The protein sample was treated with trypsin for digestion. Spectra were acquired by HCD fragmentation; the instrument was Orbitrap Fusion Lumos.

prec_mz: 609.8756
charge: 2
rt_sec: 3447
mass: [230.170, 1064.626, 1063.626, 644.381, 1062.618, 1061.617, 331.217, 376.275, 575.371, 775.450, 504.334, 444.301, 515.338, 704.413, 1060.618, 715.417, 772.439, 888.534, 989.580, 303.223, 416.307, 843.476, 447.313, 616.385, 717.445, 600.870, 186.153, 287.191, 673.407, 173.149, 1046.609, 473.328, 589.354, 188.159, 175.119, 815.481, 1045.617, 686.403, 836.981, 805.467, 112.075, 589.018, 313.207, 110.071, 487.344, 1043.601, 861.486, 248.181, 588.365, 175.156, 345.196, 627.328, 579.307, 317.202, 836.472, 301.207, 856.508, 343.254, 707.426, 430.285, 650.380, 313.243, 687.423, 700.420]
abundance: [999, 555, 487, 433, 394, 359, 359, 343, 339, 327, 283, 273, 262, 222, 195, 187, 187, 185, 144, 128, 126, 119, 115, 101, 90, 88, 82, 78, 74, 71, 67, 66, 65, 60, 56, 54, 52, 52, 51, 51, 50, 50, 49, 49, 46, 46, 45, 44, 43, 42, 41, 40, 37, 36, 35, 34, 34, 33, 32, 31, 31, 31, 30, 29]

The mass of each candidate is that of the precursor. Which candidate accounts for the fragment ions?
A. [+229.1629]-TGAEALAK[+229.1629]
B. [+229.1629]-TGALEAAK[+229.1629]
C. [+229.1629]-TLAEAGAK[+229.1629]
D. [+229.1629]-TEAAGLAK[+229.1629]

C. Matched b and y ion counts: 6 for A, 6 for B, 14 for C and 6 for D.

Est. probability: 99%
Annotation: 230.170: whole tag, 644.381: b4, 331.217: b1, 376.275: y1, 575.371: y4, 775.450: y6, 504.334: y3, 444.301: b2, 515.338: b3, 704.413: y5, 715.417: b5, 772.439: b6, 888.534: y7, 303.223: a1, 416.307: a2, 843.476: b7, 447.313: y2, 616.385: a4, 600.870: parent-18^2, 815.481: a7, 686.403: y5-18, 487.344: a3, 430.285: y2-17, 687.423: a5